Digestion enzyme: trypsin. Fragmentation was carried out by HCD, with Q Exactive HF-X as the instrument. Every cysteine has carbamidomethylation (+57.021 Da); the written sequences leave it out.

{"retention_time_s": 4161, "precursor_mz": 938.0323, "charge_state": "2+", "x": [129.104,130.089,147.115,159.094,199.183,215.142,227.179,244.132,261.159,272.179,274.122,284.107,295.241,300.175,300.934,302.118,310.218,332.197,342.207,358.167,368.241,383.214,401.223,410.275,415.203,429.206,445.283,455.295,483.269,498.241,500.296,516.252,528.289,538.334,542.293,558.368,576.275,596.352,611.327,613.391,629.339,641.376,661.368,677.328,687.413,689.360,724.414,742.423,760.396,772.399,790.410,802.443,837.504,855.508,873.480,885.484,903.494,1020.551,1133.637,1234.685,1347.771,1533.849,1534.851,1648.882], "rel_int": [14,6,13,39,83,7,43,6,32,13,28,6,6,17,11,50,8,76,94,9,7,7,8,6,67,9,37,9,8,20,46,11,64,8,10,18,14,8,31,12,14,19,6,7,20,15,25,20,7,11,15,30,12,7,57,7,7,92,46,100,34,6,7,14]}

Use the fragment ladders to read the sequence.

With m/z 938.0323 and charge 2+, the precursor has a neutral mass of 1874.050 Da.

The y ladder begins at 19.018 (water plus a proton) and is read from the C-terminus:
y1 147.115: +128.097 = K
y2 261.159: +114.044 = N
y3 332.197: +71.038 = A
y4 445.283: +113.086 = L/I
y5 558.368: +113.085 = L/I
y6 687.413: +129.045 = E
y7 802.443: +115.030 = D
y8 873.480: +71.037 = A
y9 1020.551: +147.071 = F
y10 1133.637: +113.086 = L/I
y11 1234.685: +101.048 = T
y12 1347.771: +113.086 = L/I
y13 1533.849: +186.078 = W
y14 1648.882: +115.033 = D
Last y -> MH+ (whole peptide): 226.18 = possibly L/I + L/I

In the b series, reading runs from the N-terminus and begins at a proton (1.007):
b2 227.179: +226.172 = possibly L/I + L/I
b3 342.207: +115.028 = D
b4 528.289: +186.082 = W
b5 641.376: +113.087 = L/I
b6 742.423: +101.047 = T
b7 855.508: +113.085 = L/I

So far the sequence reads <gap 226.172>DWLTLFADELLANK, with masses in place of the unread parts. L stands for leucine or isoleucine, which have the same mass.

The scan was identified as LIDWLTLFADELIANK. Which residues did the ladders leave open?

- LI: calculated 226.168, observed 226.172
Peptide mass: 1874.019 Da (calculated).

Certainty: confident
Peaks accounted for:
- 147.115: y1
- 261.159: y2
- 332.197: y3
- 445.283: y4
- 558.368: y5
- 687.413: y6
- 802.443: y7
- 873.480: y8
- 1020.551: y9
- 1133.637: y10
- 1234.685: y11
- 1347.771: y12
- 1533.849: y13
- 1648.882: y14
- 227.179: b2
- 342.207: b3
- 528.289: b4
- 641.376: b5
- 742.423: b6
- 855.508: b7
- 129.104: y1-H2O
- 130.089: y1-NH3
- 244.132: y2-NH3
- 724.414: b6-H2O
- 837.504: b7-H2O
- 199.183: a2
- 500.296: a4
- 215.142: internal LT
- 272.179: internal WL-CO
- 274.122: internal DW-CO
- 300.175: internal WL
- 302.118: internal DW
- 358.167: internal DEL
- 383.214: internal WLT-H2O
- 401.223: internal WLT
- 415.203: internal IDW
- 429.206: internal ADEL
- 516.252: internal DWLT
- 159.094: imm. W
- 1534.851: y13 13C